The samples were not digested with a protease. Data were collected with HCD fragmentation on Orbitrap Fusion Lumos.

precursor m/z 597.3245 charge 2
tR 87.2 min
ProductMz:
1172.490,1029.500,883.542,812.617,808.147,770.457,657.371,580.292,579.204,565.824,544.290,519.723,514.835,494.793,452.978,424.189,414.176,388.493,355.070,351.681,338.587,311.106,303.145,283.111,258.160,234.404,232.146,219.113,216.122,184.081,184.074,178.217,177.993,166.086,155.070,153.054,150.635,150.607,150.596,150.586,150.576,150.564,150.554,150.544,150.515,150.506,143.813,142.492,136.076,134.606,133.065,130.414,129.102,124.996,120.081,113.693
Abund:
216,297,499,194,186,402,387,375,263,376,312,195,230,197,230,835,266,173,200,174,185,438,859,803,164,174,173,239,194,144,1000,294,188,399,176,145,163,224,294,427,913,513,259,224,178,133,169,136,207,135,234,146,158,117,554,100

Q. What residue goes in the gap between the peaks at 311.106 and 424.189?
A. The spacing of 113.083 matches leucine or isoleucine (L/I), whose residue mass is 113.084.

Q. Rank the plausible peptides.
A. M[Oxidation]YLLILQHF
Assignment confidence: 0.99
Other candidates: none

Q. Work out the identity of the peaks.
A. {"166.086": "y1", "303.145": "y2", "544.290": "y4", "657.371": "y5", "770.457": "y6", "883.542": "y7", "311.106": "b2", "424.189": "b3", "414.176": "y3-NH3", "283.111": "a2", "120.081": "Imm-F", "136.076": "Imm-Y"}